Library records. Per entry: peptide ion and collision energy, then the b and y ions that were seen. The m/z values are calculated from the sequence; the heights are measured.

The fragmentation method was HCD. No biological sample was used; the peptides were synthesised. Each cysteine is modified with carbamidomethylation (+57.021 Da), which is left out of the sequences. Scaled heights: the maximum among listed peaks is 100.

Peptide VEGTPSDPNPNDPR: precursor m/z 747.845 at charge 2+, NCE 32
- 175.12 : 2.6 = y1
- 229.12 : 22.8 = b2
- 272.17 : 100.0 = y2
- 286.14 : 9.9 = b3
- 387.19 : 9.5 = b4
- 405.20 : 0.7 = y7++
- 462.71 : 0.8 = y8++
- 484.24 : 0.2 = b5
- 501.24 : 0.4 = y4
- 554.75 : 14.7 = y10++
- 571.27 : 0.3 = b6
- 598.29 : 9.0 = y5
- 605.28 : 1.1 = y11++
- 633.79 : 0.2 = y12++
- 686.30 : 2.3 = b7
- 712.34 : 1.4 = y6
- 809.39 : 47.9 = y7
- 897.39 : 1.3 = b9
- 924.42 : 3.7 = y8
- 994.45 : 0.4 = b10
- 1011.45 : 3.9 = y9
- 1108.49 : 36.2 = b11
- 1108.50 : 36.2 = y10
- 1209.55 : 0.7 = y11
- 1223.52 : 1.2 = b12
- 1266.57 : 5.6 = y12
- 1395.61 : 0.5 = y13

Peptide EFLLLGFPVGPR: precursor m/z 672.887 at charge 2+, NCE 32
- 175.12 : 1.7 = y1
- 272.17 : 1.2 = y2
- 277.12 : 42.2 = b2
- 329.19 : 3.4 = y3
- 336.70 : 0.5 = y6++
- 390.20 : 31.8 = b3
- 428.26 : 1.0 = y4
- 503.29 : 8.7 = b4
- 525.31 : 26.3 = y5
- 616.37 : 1.2 = b5
- 672.38 : 23.6 = y6
- 673.39 : 8.1 = b6
- 729.40 : 100.0 = y7
- 842.49 : 64.3 = y8
- 955.57 : 33.5 = y9
- 1068.66 : 10.1 = y10

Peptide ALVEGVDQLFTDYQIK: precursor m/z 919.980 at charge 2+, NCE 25
- 147.11 : 17.3 = y1
- 185.13 : 56.5 = b2
- 260.20 : 18.2 = y2
- 284.20 : 44.2 = b3
- 388.26 : 17.9 = y3
- 413.24 : 26.8 = b4
- 470.26 : 35.8 = b5
- 514.28 : 0.4 = y8++
- 551.32 : 31.8 = y4
- 569.33 : 35.0 = b6
- 578.31 : 1.0 = y9++
- 635.82 : 1.1 = y10++
- 666.35 : 26.7 = y5
- 684.36 : 12.8 = b7
- 685.35 : 3.5 = y11++
- 713.86 : 3.2 = y12++
- 767.39 : 58.5 = y6
- 778.39 : 31.3 = y13++
- 812.41 : 17.3 = b8
- 827.92 : 34.5 = y14++
- 884.46 : 2.0 = y15++
- 914.46 : 100.0 = y7
- 925.50 : 25.4 = b9
- 1027.55 : 43.7 = y8
- 1072.57 : 8.8 = b10
- 1155.60 : 26.6 = y9
- 1173.61 : 2.8 = b11
- 1270.63 : 97.0 = y10
- 1288.64 : 4.3 = b12
- 1369.70 : 16.8 = y11
- 1426.72 : 63.9 = y12
- 1451.71 : 2.6 = b13
- 1555.76 : 31.6 = y13
- 1579.76 : 3.3 = b14
- 1654.83 : 6.8 = y14
- 1692.85 : 3.1 = b15

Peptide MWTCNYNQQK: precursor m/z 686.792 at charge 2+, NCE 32
- 147.11 : 13.1 = y1
- 275.17 : 10.4 = y2
- 318.13 : 47.3 = b2
- 403.23 : 9.4 = y3
- 419.17 : 9.4 = b3
- 477.71 : 4.6 = y7++
- 517.27 : 27.6 = y4
- 528.23 : 4.3 = y8++
- 621.27 : 3.7 = y9++
- 680.34 : 18.7 = y5
- 693.25 : 1.7 = b5
- 794.38 : 30.9 = y6
- 856.31 : 1.7 = b6
- 954.41 : 45.5 = y7
- 1055.46 : 100.0 = y8
- 1241.54 : 9.3 = y9

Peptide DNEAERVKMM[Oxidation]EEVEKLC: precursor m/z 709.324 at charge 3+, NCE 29
- 179.05 : 100.0 = y1
- 230.08 : 15.5 = b2
- 292.13 : 25.1 = y2
- 359.12 : 8.5 = b3
- 420.23 : 8.0 = y3
- 430.16 : 2.6 = b4
- 527.23 : 2.2 = y8++
- 537.26 : 7.0 = b9++
- 549.27 : 6.9 = y4
- 592.75 : 3.2 = y9++
- 610.77 : 4.3 = b10++
- 648.34 : 7.4 = y5
- 656.80 : 3.2 = y10++
- 675.29 : 6.4 = b11++
- 715.30 : 5.7 = b6
- 739.82 : 5.3 = b12++
- 777.38 : 5.9 = y6
- 784.39 : 3.6 = y12++
- 789.35 : 6.2 = b13++
- 814.37 : 5.5 = b7
- 848.91 : 2.5 = y13++
- 853.87 : 10.8 = b14++
- 884.43 : 7.0 = y14++
- 906.42 : 5.8 = y7
- 917.92 : 18.6 = b15++
- 942.46 : 14.5 = b8
- 948.95 : 4.0 = y15++
- 974.46 : 18.7 = b16++
- 1053.46 : 2.2 = y8
- 1073.50 : 2.6 = b9

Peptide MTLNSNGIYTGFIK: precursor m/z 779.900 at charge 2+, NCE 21
- 147.11 : 24.0 = y1
- 233.10 : 54.0 = b2
- 260.20 : 25.1 = y2
- 346.18 : 13.5 = b3
- 407.27 : 9.1 = y3
- 460.22 : 36.0 = b4
- 464.29 : 29.9 = y4
- 547.25 : 19.6 = b5
- 565.33 : 39.4 = y5
- 607.31 : 9.2 = y11++
- 661.30 : 12.7 = b6
- 663.86 : 100.0 = y12++
- 714.38 : 31.9 = y13++
- 718.32 : 6.2 = b7
- 728.40 : 99.5 = y6
- 831.40 : 13.5 = b8
- 841.48 : 16.6 = y7
- 898.50 : 65.6 = y8
- 994.47 : 6.5 = b9
- 1012.55 : 57.8 = y9
- 1095.51 : 5.6 = b10
- 1099.58 : 79.6 = y10
- 1152.54 : 1.9 = b11
- 1213.62 : 88.9 = y11
- 1299.60 : 7.7 = b12
- 1326.71 : 38.7 = y12
- 1412.69 : 8.7 = b13
- 1427.75 : 4.9 = y13

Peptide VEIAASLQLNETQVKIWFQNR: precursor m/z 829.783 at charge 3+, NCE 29
- 175.12 : 33.1 = y1
- 229.12 : 100.0 = b2
- 342.20 : 32.2 = b3
- 413.24 : 16.0 = b4
- 564.29 : 15.7 = y4
- 571.31 : 16.6 = b6
- 750.37 : 43.1 = y5
- 781.91 : 35.6 = y12++
- 838.45 : 57.5 = y13++
- 863.45 : 32.3 = y6
- 902.48 : 45.8 = y14++
- 959.02 : 42.1 = y15++
- 991.55 : 18.5 = y7
- 1002.54 : 76.8 = y16++
- 1038.06 : 86.8 = y17++
- 1073.57 : 86.8 = y18++

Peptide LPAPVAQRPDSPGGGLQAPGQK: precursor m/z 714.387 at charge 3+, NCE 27
- 147.11 : 5.7 = y1
- 211.14 : 39.0 = b2
- 282.18 : 33.6 = b3
- 379.23 : 1.8 = b4
- 417.25 : 2.4 = b8++
- 429.25 : 17.5 = y4
- 500.28 : 5.2 = y5
- 505.27 : 6.8 = y11++
- 523.29 : 7.0 = b10++
- 628.34 : 3.7 = y6
- 654.83 : 2.6 = y14++
- 700.87 : 2.5 = b15++
- 757.41 : 2.8 = b16++
- 796.91 : 5.2 = y16++
- 821.44 : 5.9 = b17++
- 832.43 : 21.5 = y17++
- 856.96 : 5.6 = b18++
- 881.96 : 11.2 = y18++
- 930.49 : 100.0 = y19++
- 966.01 : 46.5 = y20++
- 1009.54 : 3.6 = y11
- 1014.53 : 12.2 = y21++
- 1096.57 : 6.9 = y12

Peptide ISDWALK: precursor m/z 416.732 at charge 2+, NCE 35
- 147.11 : 100.0 = y1
- 201.12 : 36.6 = b2
- 260.20 : 80.2 = y2
- 331.23 : 31.0 = y3
- 517.31 : 39.9 = y4
- 632.34 : 18.9 = y5
- 719.37 : 77.4 = y6

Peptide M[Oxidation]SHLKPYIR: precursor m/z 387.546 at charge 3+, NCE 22
- 175.12 : 5.1 = y1
- 235.07 : 7.9 = b2
- 274.66 : 100.0 = y4++
- 288.20 : 10.4 = y2
- 307.16 : 18.4 = b5++
- 338.71 : 11.8 = y5++
- 355.69 : 6.2 = b6++
- 372.13 : 11.0 = b3
- 395.25 : 11.8 = y6++
- 437.22 : 1.8 = b7++
- 451.27 : 17.5 = y3
- 463.78 : 42.7 = y7++
- 485.22 : 10.0 = b4
- 493.76 : 0.4 = b8++
- 507.30 : 31.9 = y8++
- 548.32 : 65.7 = y4
- 613.31 : 8.0 = b5
- 676.41 : 3.7 = y5
- 789.50 : 2.4 = y6

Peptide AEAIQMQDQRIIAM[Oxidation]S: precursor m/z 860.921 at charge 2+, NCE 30
- 201.09 : 43.5 = b2
- 253.09 : 30.5 = y2
- 272.12 : 100.0 = b3
- 324.12 : 34.5 = y3
- 385.21 : 21.7 = b4
- 437.21 : 6.6 = y4
- 513.27 : 9.2 = b5
- 550.29 : 1.5 = y5
- 586.28 : 17.2 = b10++
- 642.82 : 7.6 = b11++
- 644.31 : 6.8 = b6
- 668.82 : 1.8 = y11++
- 699.36 : 3.9 = b12++
- 706.39 : 8.4 = y6
- 772.37 : 4.4 = b7
- 834.45 : 17.7 = y7
- 949.48 : 18.9 = y8
- 1077.54 : 26.7 = y9
- 1171.55 : 9.4 = b10
- 1208.58 : 39.0 = y10
- 1284.64 : 10.1 = b11
- 1336.63 : 26.3 = y11
- 1397.72 : 30.1 = b12
- 1449.72 : 4.3 = y12
- 1468.76 : 12.6 = b13
- 1520.76 : 1.6 = y13

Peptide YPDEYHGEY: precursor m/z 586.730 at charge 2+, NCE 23
- 182.08 : 7.6 = y1
- 261.12 : 9.1 = b2
- 311.12 : 0.9 = y2
- 368.15 : 3.3 = y3
- 376.15 : 2.4 = b3
- 403.16 : 1.6 = b6++
- 431.67 : 1.6 = b7++
- 456.67 : 1.7 = y7++
- 496.19 : 43.6 = b8++
- 505.19 : 100.0 = b4
- 505.20 : 100.0 = y8++
- 505.20 : 100.0 = y4
- 668.26 : 5.9 = b5
- 668.27 : 5.9 = y5
- 797.31 : 4.0 = y6
- 805.32 : 8.8 = b6
- 862.34 : 3.6 = b7
- 912.34 : 28.5 = y7
- 991.38 : 6.5 = b8
- 1009.39 : 33.2 = y8

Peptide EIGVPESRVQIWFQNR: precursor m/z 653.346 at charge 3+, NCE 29
- 175.12 : 2.2 = y1
- 243.13 : 4.0 = b2
- 289.16 : 0.2 = y2
- 300.16 : 7.1 = b3
- 399.22 : 2.3 = b4
- 417.22 : 0.4 = y3
- 564.29 : 1.9 = y4
- 625.32 : 1.2 = b6
- 667.36 : 9.8 = y10++
- 731.88 : 1.4 = y11++
- 750.37 : 2.3 = y5
- 771.41 : 1.7 = b13++
- 780.41 : 100.0 = y12++
- 829.94 : 1.6 = y13++
- 858.45 : 23.1 = y14++
- 863.45 : 0.8 = y6
- 991.51 : 0.7 = y7
- 1090.58 : 0.4 = y8
- 1208.66 : 0.4 = b11

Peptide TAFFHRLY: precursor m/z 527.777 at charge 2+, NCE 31
- 173.09 : 56.0 = b2
- 182.08 : 3.2 = y1
- 294.67 : 22.8 = y4++
- 320.16 : 24.7 = b3
- 368.20 : 33.1 = y5++
- 380.70 : 10.3 = b6++
- 437.24 : 7.1 = b7++
- 441.73 : 71.1 = y6++
- 451.27 : 27.0 = y3
- 467.23 : 1.5 = b4
- 477.25 : 26.1 = y7++
- 588.33 : 100.0 = y4
- 604.29 : 1.8 = b5
- 735.39 : 97.9 = y5
- 760.39 : 4.9 = b6
- 873.47 : 0.6 = b7
- 882.46 : 86.5 = y6
- 953.50 : 6.8 = y7